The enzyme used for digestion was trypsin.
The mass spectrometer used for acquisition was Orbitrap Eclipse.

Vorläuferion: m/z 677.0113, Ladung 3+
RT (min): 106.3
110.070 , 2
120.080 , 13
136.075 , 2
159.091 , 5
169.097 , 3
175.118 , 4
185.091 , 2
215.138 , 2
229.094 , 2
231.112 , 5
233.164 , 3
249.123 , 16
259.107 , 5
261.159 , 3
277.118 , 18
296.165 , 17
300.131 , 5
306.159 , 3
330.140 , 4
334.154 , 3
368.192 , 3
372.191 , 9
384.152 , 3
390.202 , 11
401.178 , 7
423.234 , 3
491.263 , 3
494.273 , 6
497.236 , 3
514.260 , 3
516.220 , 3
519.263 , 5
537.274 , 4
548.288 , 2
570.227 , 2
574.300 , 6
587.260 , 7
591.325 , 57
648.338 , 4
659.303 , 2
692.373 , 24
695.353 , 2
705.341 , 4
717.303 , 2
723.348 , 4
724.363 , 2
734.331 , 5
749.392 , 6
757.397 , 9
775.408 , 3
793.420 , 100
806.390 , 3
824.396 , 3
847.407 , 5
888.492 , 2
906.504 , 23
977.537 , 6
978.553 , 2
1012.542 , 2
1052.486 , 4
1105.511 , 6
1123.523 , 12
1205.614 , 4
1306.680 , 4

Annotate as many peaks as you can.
{"imm F": 120.080, "imm W": 159.091, "int PA": 169.097, "y_1": 175.118, "int IT": 215.138, "int GGN": 229.094, "int FL-28": 233.164, "a_2": 249.123, "b_2-18": 259.107, "int FL": 261.159, "b_2": 277.118, "y_5^2+": 296.165, "int GGNA": 300.131, "int FW-28": 306.159, "int TGGN": 330.140, "int FW": 334.154, "b_3-18": 372.191, "b_3": 390.202, "y_3": 423.234, "y_4": 494.273, "b_4-18": 519.263, "b_4": 537.274, "int LFWT": 548.288, "y_5-17": 574.300, "y_5": 591.325, "y_6": 692.373, "a_5": 695.353, "b_5-18": 705.341, "b_5": 723.348, "y_7-18": 775.408, "y_7": 793.420, "b_6-18": 806.390, "b_6": 824.396, "y_8-18": 888.492, "y_8": 906.504, "y_9": 977.537, "b_9": 1052.486, "b_10-18": 1105.511, "b_10": 1123.523, "y_12": 1205.614, "y_13": 1306.680}

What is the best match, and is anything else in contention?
{"EFLFWTGGNAITTPATFR": 0.99}